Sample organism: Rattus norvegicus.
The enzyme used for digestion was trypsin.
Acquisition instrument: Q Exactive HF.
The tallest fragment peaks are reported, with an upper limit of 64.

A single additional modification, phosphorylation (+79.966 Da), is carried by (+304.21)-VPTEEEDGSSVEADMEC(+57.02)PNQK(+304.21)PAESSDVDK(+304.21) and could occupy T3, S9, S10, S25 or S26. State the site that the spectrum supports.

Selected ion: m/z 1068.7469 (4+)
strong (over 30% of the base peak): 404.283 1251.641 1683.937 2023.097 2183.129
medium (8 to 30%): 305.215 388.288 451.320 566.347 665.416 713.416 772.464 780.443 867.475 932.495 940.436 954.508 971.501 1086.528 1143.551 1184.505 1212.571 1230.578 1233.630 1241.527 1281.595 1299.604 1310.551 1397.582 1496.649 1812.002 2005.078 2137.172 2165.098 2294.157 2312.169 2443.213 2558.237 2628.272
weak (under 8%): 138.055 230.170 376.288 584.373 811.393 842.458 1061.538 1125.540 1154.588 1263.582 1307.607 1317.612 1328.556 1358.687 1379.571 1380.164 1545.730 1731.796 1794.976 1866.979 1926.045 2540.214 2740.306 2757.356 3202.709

When tested against b5 at 940.436, b7 at 1184.505 and b8 at 1241.527, the placement at T3 holds and the placement at S9 does not. Ion(s) b5 at 940.436, b7 at 1184.505 and b8 at 1241.527: match for T3, no match for S10. y9 at 1251.641, y13 at 2023.097 and y14 at 2183.129: consistent with T3, not with S25. The modification is located at T3, i.e. (+304.21)-VPT(+79.97)EEEDGSSVEADMEC(+57.02)PNQK(+304.21)PAESSDVDK(+304.21).

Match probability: 99%
Ions assigned: 451.32 (y1); 566.35 (y2); 665.42 (y3); 780.44 (y4); 867.48 (y5); 954.51 (y6); 1154.59 (y8); 1251.64 (y9); 1683.94 (y10); 1812.00 (y11); 1926.05 (y12); 2023.10 (y13); 2183.13 (y14); 2312.17 (y15); 2443.21 (y16); 2558.24 (y17); 404.28 (b1); 811.39 (b4); 940.44 (b5); 1184.51 (b7); 1241.53 (b8); 1328.56 (b9); 1233.63 (y9-18); 1794.98 (y11-17); 2005.08 (y13-18); 2294.16 (y15-18); 2540.21 (y17-18); 2740.31 (y19-18); 584.37 (b3-98); 713.42 (b4-98); 971.50 (b6-98); 1086.53 (b7-98); 1143.55 (b8-98); 1230.58 (b9-98); 1310.55 (b9-18); 1317.61 (b10-98); 1397.58 (b10-18); 1496.65 (b11-18); 1545.73 (b12-98); 1731.80 (b14-98); 376.29 (a1); 772.46 (int PNQK(+304.21)); 305.22 (tag ion)